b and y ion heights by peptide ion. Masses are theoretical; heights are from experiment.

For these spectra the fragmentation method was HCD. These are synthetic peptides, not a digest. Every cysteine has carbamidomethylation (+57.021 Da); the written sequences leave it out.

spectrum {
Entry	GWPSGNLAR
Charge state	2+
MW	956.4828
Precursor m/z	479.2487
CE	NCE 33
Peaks
175.119 | 28% <y1+>
244.108 | 22% <b2+>
246.156 | 5% <y2+>
357.698 | 48% <y7++>
359.240 | 2% <y3+>
473.283 | 2% <y4+>
530.305 | 31% <y5+>
617.337 | 79% <y6+>
714.389 | 100% <y7+>
}

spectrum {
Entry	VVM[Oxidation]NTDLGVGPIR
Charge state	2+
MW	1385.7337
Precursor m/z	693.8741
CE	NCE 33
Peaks
175.119 | 25% <y1+>
199.144 | 12% <b2+>
288.203 | 3% <y2+>
346.180 | 8% <b3+>
385.256 | 4% <y3+>
442.277 | 21% <y4+>
460.222 | 4% <b4+>
541.346 | 4% <y5+>
561.270 | 2% <b5+>
598.367 | 22% <y6+>
676.297 | 3% <b6+>
711.451 | 18% <y7+>
826.478 | 22% <y8+>
927.526 | 18% <y9+>
1002.492 | 100% <b10+>
1041.569 | 31% <y10+>
1188.604 | 6% <y11+>
}

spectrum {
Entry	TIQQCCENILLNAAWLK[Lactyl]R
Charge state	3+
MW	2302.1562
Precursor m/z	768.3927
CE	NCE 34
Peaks
175.119 | 53% <y1+>
215.139 | 48% <b2+>
343.198 | 17% <b3+>
375.235 | 23% <y2+>
471.256 | 11% <b4+>
488.319 | 37% <y3+>
674.398 | 73% <y4+>
745.436 | 70% <y5+>
816.473 | 42% <y6+>
930.516 | 100% <y7+>
1043.600 | 63% <y8+>
1156.684 | 23% <y9+>
}

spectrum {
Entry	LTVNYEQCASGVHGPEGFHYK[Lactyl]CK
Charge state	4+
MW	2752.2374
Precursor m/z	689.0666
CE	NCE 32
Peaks
147.113 | 24% <y1+>
215.139 | 100% <b2+>
307.143 | 69% <y2+>
314.207 | 11% <b3+>
428.250 | 17% <b4+>
477.729 | 1% <y6++>
507.260 | 6% <y3+>
570.761 | 3% <y8++>
591.314 | 14% <b5+>
647.798 | 9% <y10++>
670.323 | 1% <y4+>
720.356 | 1% <b6+>
721.651 | 4% <y18+++>
730.335 | 4% <b13++>
794.372 | 9% <y13++>
814.020 | 11% <y20+++>
816.374 | 1% <b21+++>
837.888 | 9% <y14++>
871.894 | 1% <b16++>
873.407 | 4% <y15++>
954.450 | 1% <y6+>
1008.445 | 7% <b8+>
1140.514 | 14% <y8+>
1166.515 | 1% <b10+>
1220.526 | 9% <y20++>
1223.536 | 2% <b11+>
1294.589 | 11% <y10+>
}